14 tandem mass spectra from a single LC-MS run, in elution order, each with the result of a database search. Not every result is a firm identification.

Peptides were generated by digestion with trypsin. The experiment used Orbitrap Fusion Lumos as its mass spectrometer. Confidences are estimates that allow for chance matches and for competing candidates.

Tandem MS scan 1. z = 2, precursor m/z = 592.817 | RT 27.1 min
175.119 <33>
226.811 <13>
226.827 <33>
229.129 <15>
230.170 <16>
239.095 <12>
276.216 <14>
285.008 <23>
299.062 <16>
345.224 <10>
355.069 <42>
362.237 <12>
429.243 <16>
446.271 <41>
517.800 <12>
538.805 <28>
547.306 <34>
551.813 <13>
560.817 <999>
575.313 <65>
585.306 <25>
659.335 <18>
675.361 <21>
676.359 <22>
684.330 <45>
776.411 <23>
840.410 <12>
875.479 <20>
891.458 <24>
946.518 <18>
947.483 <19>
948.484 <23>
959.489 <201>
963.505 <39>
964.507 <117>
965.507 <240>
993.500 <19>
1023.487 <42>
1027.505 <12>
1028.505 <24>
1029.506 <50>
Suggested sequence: (+304.21)-GM(+15.99)TETVAR (confidence 90%)
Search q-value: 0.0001
Order not fixed by the main ion series: V6-A7
Peak labels: y1 at 175.119, y3 at 345.224, y4 at 446.271, y5 at 575.313, y6 at 676.359, b1 at 362.237, b5 at 840.410, y2-17 at 229.129, y4-17 at 429.243, y6-17 at 659.335, b4-64 at 675.361, b5-64 at 776.411, b6-64 at 875.479, b7-64 at 946.518, precursor-64(2+) at 560.817

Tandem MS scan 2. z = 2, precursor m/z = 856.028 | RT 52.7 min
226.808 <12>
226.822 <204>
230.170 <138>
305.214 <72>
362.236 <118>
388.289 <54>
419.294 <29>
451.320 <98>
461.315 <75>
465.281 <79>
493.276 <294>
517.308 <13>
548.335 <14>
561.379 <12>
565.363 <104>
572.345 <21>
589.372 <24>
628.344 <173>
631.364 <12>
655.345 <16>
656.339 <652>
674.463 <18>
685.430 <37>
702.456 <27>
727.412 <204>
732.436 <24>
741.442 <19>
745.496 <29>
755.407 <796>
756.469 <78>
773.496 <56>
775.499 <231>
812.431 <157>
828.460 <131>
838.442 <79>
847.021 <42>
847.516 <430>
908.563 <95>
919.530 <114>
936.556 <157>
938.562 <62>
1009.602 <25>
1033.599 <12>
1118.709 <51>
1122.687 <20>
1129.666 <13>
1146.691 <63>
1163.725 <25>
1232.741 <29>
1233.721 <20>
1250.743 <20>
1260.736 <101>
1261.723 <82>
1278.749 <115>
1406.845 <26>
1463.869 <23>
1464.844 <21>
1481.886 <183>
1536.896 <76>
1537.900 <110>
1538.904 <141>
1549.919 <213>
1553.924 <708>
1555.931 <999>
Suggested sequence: (+304.21)-RQLAYPINK(+304.21) (confidence 99%)
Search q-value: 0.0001
Order not fixed by the main ion series: none
Peak labels: y1 at 451.320, y2 at 565.363, y4 at 775.499, y5 at 938.562, y6 at 1009.602, y7 at 1122.687, y8 at 1250.743, b1 at 461.315, b2 at 589.372, b3 at 702.456, b4 at 773.496, b5 at 936.556, b6 at 1033.599, b6(2+) at 517.308, b7 at 1146.691, b8 at 1260.736, y2-17 at 548.335, y8-17 at 1233.721, b2-17 at 572.345, b3-17 at 685.430, b4-17 at 756.469, b5-17 at 919.530, b7-17 at 1129.666, a2 at 561.379, a3 at 674.463, a4 at 745.496, a5 at 908.563, a8 at 1232.741, precursor-18(2+) at 847.021, precursor-17(2+) at 847.516, whole tag at 305.214

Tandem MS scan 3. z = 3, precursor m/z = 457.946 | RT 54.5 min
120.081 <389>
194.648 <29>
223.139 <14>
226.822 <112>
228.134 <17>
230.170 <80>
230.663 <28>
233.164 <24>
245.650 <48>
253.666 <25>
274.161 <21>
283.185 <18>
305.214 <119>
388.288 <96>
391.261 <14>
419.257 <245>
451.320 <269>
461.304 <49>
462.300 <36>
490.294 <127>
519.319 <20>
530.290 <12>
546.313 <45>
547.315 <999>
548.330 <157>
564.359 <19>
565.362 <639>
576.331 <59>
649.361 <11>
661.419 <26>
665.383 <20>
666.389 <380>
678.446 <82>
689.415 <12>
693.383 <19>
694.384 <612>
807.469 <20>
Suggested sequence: (+304.21)-NAGFINK(+304.21) (confidence 99%)
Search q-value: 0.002
Order not fixed by the main ion series: none
Peak labels: y1 at 451.320, y2 at 565.362, y2(2+) at 283.185, y3 at 678.446, b1 at 419.257, b2 at 490.294, b3 at 547.315, b4 at 694.384, b5 at 807.469, y3-17 at 661.419, b3-17 at 530.290, a1 at 391.261, a2 at 462.300, a3 at 519.319, a4 at 666.389, int. IN at 228.134, Imm-F at 120.081, whole tag at 305.214

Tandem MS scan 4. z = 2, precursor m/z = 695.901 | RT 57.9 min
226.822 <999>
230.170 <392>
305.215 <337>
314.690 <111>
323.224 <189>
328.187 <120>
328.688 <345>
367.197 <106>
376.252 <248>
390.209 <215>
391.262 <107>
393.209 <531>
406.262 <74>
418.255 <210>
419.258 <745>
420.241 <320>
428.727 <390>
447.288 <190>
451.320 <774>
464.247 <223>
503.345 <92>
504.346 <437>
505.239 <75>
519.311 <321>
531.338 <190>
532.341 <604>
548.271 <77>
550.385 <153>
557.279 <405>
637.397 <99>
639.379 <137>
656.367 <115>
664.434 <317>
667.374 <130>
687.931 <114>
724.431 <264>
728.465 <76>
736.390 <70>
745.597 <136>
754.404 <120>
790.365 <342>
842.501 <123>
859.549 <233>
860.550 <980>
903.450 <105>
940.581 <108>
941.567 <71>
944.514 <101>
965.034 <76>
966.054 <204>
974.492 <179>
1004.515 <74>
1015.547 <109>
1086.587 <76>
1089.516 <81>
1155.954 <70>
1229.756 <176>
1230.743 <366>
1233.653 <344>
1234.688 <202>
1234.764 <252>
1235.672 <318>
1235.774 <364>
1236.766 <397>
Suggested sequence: (+304.21)-AAGYSWK(+304.21) (confidence 90%)
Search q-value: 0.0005
Order not fixed by the main ion series: G3-Y4
Peak labels: y1 at 451.320, y2 at 637.397, y3 at 724.431, y5 at 944.514, y6 at 1015.547, b1 at 376.252, b2 at 447.288, b4 at 667.374, b5 at 754.404, y5-17(2+) at 464.247, b5-18 at 736.390, a4 at 639.379, whole tag at 305.215
Probable second peptide in the scan: (+304.21)-DVHEAAADALGLDDSQR/3 at m/z 696.35, with y3 at 390.209, y4 at 505.239, b2 at 519.311, b3 at 656.367, y7 at 790.365, y8 at 903.450, y9 at 974.492, y10 at 1089.516

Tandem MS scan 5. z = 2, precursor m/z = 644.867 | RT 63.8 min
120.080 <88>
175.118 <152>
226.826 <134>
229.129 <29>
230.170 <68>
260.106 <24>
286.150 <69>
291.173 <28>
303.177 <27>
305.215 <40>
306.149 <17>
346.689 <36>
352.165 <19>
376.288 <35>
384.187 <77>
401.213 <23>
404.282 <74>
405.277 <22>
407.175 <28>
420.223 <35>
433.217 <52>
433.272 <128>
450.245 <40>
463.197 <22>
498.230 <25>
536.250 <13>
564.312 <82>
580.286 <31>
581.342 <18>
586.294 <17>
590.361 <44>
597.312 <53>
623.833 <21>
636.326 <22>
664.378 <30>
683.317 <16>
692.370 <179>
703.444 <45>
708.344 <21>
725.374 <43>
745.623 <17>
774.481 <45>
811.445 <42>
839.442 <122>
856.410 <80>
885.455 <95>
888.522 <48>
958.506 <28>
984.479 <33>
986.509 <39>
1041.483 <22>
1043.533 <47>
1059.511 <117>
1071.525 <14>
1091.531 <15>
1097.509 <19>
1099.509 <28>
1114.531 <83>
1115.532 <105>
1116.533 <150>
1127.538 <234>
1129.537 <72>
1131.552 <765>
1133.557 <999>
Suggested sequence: (+304.21)-VWLANPER (confidence 90%)
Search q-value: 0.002
Order not fixed by the main ion series: P6-E7
Peak labels: y1 at 175.118, y3 at 401.213, y5 at 586.294, y7 at 885.455, b1 at 404.282, b2 at 590.361, b3 at 703.444, b4 at 774.481, b5 at 888.522, y2-18 at 286.150, y3-17 at 384.187, y4-17 at 498.230, a1 at 376.288, whole tag at 305.215
Probable second peptide in the scan: (+304.21)-QMQFFGAR/2 at m/z 644.84, with y3 at 303.177, y4 at 450.245, b2 at 564.312, y5 at 597.312, b3 at 692.370, y6 at 725.374, b4 at 839.442, y7 at 856.410, b5 at 986.509, b6 at 1043.533

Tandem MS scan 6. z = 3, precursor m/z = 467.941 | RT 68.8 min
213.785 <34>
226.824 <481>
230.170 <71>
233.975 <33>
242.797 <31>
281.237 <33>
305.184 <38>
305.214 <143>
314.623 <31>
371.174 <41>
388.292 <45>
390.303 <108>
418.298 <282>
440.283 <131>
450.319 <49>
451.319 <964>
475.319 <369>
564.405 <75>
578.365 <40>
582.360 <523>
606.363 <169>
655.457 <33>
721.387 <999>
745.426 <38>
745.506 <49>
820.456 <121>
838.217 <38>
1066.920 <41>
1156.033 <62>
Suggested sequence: (+304.21)-LGMDVMK(+304.21) (confidence 80%); else (+304.21)-IGMDVMK(+304.21) (confidence 20%)
Leucine and isoleucine cannot be told apart here.
Peak labels (best match): y1 at 451.319, y2 at 582.360, b1 at 418.298, b2 at 475.319, b3 at 606.363, b4 at 721.387, b5 at 820.456, a1 at 390.303, a3 at 578.365, whole tag at 305.214

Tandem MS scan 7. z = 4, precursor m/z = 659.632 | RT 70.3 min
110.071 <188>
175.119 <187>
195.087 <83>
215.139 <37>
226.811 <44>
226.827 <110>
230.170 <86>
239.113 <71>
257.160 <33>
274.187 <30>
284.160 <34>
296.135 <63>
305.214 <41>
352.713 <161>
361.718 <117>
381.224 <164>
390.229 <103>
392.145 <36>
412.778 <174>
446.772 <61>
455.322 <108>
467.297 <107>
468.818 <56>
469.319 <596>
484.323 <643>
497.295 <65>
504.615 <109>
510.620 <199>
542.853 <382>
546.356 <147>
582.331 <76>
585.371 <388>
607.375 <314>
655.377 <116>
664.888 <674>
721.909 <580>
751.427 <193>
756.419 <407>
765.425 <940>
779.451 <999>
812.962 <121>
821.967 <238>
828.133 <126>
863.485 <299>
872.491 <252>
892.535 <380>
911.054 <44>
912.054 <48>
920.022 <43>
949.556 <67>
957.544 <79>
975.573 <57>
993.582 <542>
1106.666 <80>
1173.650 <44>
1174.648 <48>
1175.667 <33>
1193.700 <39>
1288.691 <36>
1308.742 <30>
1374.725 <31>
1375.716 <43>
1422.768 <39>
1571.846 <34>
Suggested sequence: (+304.21)-SK(+304.21)IFEDNSLTIGHTPLVR (confidence 99%)
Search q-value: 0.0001
Order not fixed by the main ion series: S1-K2, P15-L16
Peak labels: y1 at 175.119, y2 at 274.187, y4 at 484.323, y5 at 585.371, y6(2+) at 361.718, y7 at 779.451, y7(2+) at 390.229, y8 at 892.535, y8(2+) at 446.772, y9 at 993.582, y9(2+) at 497.295, y10 at 1106.666, y11 at 1193.700, y13 at 1422.768, b2(2+) at 412.778, b3(2+) at 469.319, b4(2+) at 542.853, b5(2+) at 607.375, b6(2+) at 664.888, b7(2+) at 721.909, b8(2+) at 765.425, b9(2+) at 821.967, b10(2+) at 872.491, b12(2+) at 957.544, y2-17 at 257.160, y4-17 at 467.297, y6-18(2+) at 352.713, y7-18(2+) at 381.224, y9-18 at 975.573, b8-18(2+) at 756.419, b9-18(2+) at 812.962, b10-18(2+) at 863.485, b11-18(2+) at 920.022, precursor-17(4+) at 655.377, int. GH at 195.087, int. LT at 215.139, int. HT at 239.113, int. GHT at 296.135, int. FED at 392.145, Imm-H at 110.071, whole tag at 305.214

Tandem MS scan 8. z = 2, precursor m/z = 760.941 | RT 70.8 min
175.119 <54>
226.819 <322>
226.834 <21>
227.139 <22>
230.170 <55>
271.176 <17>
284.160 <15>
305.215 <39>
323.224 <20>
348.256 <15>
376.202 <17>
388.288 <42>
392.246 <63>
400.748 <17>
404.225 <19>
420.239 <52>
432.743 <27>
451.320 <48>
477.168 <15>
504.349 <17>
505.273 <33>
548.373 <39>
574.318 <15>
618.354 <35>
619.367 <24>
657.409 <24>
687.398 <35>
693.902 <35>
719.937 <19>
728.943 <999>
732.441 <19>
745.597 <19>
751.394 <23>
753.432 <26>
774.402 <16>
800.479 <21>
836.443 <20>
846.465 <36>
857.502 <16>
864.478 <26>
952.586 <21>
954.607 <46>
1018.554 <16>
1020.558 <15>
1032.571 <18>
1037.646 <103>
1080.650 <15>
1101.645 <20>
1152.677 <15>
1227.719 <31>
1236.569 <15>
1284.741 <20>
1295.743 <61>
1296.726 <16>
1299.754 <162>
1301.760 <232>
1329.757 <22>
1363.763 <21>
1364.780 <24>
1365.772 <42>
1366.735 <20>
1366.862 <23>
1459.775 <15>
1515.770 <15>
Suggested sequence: (+304.21)-DM(+15.99)ALIGQALIR (confidence 90%)
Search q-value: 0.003
Order not fixed by the main ion series: A3-L4, G6-I10
Peak labels: y1 at 175.119, y6 at 657.409, y9 at 954.607, y10 at 1101.645, b1 at 420.239, b4 at 751.394, b5 at 864.478, y2-17 at 271.176, y10-64 at 1037.646, b3-64 at 574.318, b4-64 at 687.398, b5-64 at 800.479, b5-18 at 846.465, b6-64 at 857.502, b10-17 at 1329.757, a1 at 392.246, precursor-64(2+) at 728.943, whole tag at 305.215

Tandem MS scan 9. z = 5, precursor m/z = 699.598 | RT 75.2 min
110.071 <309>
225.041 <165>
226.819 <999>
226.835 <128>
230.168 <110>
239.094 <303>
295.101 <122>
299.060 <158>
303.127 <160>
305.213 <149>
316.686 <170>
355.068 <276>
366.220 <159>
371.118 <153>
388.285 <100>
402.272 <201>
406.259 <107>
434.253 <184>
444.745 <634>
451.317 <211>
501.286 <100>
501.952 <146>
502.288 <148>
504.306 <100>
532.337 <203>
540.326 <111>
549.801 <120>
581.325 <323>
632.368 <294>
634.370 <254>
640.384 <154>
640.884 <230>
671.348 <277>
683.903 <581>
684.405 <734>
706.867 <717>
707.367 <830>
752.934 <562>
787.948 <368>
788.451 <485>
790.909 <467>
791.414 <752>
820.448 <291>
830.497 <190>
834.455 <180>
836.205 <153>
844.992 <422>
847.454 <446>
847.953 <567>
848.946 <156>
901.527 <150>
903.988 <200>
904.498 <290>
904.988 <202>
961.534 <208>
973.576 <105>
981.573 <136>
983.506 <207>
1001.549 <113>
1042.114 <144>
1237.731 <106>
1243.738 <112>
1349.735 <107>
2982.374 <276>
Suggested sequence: (+304.21)-QAQVVMHDQAPALIIAHSTVFEPVRK(+304.21) (confidence 99%)
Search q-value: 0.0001
Order not fixed by the main ion series: Q1-A2, D8-Q9, P11-A12, T19-V20, F21-E22, P23-R25
Peak labels: y1 at 451.317, y4(2+) at 402.272, y6(2+) at 540.326, y8(2+) at 640.384, y9(2+) at 683.903, y10(3+) at 501.952, y11(2+) at 787.948, b2 at 504.306, b3 at 632.368, b5 at 830.497, b6 at 961.534, b7(2+) at 549.801, b9(2+) at 671.348, b10(2+) at 706.867, b12(2+) at 790.909, b13(2+) at 847.454, b14(2+) at 903.988, Imm-H at 110.071, whole tag at 305.213, y10(3+)+i at 502.288, y8(2+)+i at 640.884, y9(2+)+i at 684.405, b10(2+)+i at 707.367, y11(2+)+i at 788.451, b12(2+)+i at 791.414, b13(2+)+i at 847.953

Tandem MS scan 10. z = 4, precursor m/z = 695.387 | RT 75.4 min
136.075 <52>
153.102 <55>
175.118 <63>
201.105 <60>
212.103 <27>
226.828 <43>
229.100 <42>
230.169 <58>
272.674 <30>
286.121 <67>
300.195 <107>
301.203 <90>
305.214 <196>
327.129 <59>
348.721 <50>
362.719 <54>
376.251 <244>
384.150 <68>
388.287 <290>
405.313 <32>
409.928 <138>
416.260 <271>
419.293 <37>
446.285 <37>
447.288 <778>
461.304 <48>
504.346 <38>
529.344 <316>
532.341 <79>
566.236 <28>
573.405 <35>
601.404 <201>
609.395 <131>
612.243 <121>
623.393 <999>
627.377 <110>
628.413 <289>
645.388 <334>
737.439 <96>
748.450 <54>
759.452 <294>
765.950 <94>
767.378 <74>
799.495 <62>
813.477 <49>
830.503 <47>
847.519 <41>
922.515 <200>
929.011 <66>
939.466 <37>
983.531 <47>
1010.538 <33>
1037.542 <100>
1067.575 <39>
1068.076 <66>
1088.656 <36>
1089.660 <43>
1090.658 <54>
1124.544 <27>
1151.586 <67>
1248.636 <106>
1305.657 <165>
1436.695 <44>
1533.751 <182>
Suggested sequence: (+304.21)-AAPTPAK(+304.21)PMGPNDYMVIGLAR (confidence 99%)
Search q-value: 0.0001
Order not fixed by the main ion series: P3-T4, P5-A6, G18-A20
Peak labels: y1 at 175.118, y4 at 416.260, y5 at 529.344, y6 at 628.413, y7 at 759.452, y8 at 922.515, y9 at 1037.542, y10 at 1151.586, y11 at 1248.636, y12 at 1305.657, y13 at 1436.695, y14 at 1533.751, y14(2+) at 767.378, y15(2+) at 983.531, y17(2+) at 1067.575, b1 at 376.251, b2 at 447.288, b4 at 645.388, b6 at 813.477, b7(2+) at 623.393, b9(2+) at 737.439, b10(2+) at 765.950, b13(2+) at 929.011, b14(2+) at 1010.538, b4-18 at 627.377, a2 at 419.293, int. PM-28 at 201.105, int. PN at 212.103, int. PM at 229.100, int. PMG at 286.121, int. PND at 327.129, int. GPND at 384.150, int. AK(+304.21) at 504.346, int. PMGPND at 612.243, int. PTPAK(+304.21) at 799.495, Imm-Y at 136.075, whole tag at 305.214, y17(2+)+i at 1068.076

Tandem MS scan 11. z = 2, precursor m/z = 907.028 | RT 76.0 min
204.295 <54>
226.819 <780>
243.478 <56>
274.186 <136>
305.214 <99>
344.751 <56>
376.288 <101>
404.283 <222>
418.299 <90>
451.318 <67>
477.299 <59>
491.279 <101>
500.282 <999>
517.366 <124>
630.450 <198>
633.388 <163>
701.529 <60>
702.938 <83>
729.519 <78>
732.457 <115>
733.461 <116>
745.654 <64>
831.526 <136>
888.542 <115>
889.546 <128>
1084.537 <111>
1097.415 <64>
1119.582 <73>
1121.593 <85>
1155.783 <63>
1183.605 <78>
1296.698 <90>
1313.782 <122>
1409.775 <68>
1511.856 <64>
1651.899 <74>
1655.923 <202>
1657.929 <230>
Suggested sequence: (+304.21)-VILVGNLGQDPEVR (confidence 90%)
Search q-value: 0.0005
Order not fixed by the main ion series: G5-D10, P11-E12, V13-R14
Peak labels: y2 at 274.186, y4 at 500.282, y10 at 1084.537, y11 at 1183.605, y12 at 1296.698, y13 at 1409.775, b1 at 404.283, b2 at 517.366, b3 at 630.450, b4 at 729.519, b10 at 1313.782, a1 at 376.288, a4 at 701.529, whole tag at 305.214

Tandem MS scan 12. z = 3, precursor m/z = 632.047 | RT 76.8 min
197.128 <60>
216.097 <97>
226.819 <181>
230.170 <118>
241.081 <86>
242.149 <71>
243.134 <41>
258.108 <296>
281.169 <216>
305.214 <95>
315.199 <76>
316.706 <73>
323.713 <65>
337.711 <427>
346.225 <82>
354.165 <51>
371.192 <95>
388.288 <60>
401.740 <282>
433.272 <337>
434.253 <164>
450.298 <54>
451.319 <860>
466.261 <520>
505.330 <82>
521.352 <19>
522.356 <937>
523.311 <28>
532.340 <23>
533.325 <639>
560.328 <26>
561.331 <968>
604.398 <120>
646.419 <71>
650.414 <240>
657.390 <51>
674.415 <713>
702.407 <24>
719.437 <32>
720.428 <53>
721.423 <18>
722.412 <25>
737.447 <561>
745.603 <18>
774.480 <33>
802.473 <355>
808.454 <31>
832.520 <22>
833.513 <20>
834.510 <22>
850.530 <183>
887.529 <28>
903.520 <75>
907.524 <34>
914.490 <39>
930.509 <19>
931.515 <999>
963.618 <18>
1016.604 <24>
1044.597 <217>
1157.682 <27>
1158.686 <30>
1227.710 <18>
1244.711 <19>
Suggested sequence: (+304.21)-QQLQEILSQAK(+304.21) (confidence 99%)
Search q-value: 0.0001
Order not fixed by the main ion series: none
Peak labels: y1 at 451.319, y2 at 522.356, y3 at 650.414, y4 at 737.447, y5 at 850.530, y6 at 963.618, b1 at 433.272, b2 at 561.331, b3 at 674.415, b4 at 802.473, b5 at 931.515, b6 at 1044.597, b7 at 1157.682, b8 at 1244.711, y2-17 at 505.330, y4-18 at 719.437, y5-18 at 832.520, b3-17 at 657.390, b5-17 at 914.490, a3 at 646.419, a4 at 774.480, a5 at 903.520, a6 at 1016.604, int. SQ at 216.097, int. QL at 242.149, int. EI at 243.134, int. QE at 258.108, int. LQE at 371.192, whole tag at 305.214, b7+i at 1158.686

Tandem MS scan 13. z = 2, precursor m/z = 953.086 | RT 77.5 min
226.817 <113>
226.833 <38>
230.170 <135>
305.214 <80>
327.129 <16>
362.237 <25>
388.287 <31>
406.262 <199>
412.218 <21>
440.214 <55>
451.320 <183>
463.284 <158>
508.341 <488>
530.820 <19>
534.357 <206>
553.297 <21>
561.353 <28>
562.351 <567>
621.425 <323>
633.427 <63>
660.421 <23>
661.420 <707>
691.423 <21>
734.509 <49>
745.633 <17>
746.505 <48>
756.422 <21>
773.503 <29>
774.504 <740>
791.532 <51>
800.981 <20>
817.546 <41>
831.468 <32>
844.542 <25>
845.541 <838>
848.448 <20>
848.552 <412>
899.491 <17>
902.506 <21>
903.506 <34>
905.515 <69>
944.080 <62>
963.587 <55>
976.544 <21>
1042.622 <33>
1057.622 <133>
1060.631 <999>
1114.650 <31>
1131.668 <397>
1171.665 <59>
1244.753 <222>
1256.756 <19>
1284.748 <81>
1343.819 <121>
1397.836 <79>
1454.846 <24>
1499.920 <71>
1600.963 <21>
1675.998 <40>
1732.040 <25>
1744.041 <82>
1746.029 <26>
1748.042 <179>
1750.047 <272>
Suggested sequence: (+304.21)-TGVVLAPDGGILGK(+304.21) (confidence 99%)
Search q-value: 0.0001
Order not fixed by the main ion series: none
Peak labels: y1 at 451.320, y2 at 508.341, y3 at 621.425, y4 at 734.509, y5 at 791.532, y6 at 848.552, y7 at 963.587, y8 at 1060.631, y8(2+) at 530.820, y9 at 1131.668, y10 at 1244.753, y11 at 1343.819, y13 at 1499.920, b1 at 406.262, b2 at 463.284, b3 at 562.351, b4 at 661.420, b5 at 774.504, b6 at 845.541, b8 at 1057.622, b9 at 1114.650, b10 at 1171.665, b11 at 1284.748, b12 at 1397.836, b13 at 1454.846, y8-18 at 1042.622, a3 at 534.357, a4 at 633.427, a5 at 746.505, a6 at 817.546, a11 at 1256.756, precursor-18(2+) at 944.080, int. PDGG at 327.129, int. PDGGI at 440.214, int. PDGGIL at 553.297, whole tag at 305.214

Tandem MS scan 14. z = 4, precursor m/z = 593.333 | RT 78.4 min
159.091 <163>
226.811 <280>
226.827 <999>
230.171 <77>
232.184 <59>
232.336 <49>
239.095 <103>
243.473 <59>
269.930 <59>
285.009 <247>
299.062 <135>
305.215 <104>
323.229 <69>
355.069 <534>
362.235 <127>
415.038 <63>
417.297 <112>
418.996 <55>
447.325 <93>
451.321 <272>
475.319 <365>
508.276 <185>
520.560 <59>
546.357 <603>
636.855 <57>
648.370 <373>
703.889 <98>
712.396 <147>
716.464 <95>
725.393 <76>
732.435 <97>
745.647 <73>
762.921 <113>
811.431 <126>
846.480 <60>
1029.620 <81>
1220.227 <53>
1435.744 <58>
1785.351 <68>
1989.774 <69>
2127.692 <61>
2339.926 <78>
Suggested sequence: (+304.21)-GIAWNTQSEMDLLRK(+304.21) (confidence 99%)
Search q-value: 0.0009
Order not fixed by the main ion series: S8-D11, L12-R14
Peak labels: y1 at 451.321, y4(2+) at 417.297, y8(2+) at 648.370, y9(2+) at 712.396, y10(2+) at 762.921, b1 at 362.235, b2 at 475.319, b3 at 546.357, b4 at 732.435, b5 at 846.480, y9-17(2+) at 703.889, y11-17(2+) at 811.431, a2 at 447.325, Imm-W at 159.091, whole tag at 305.215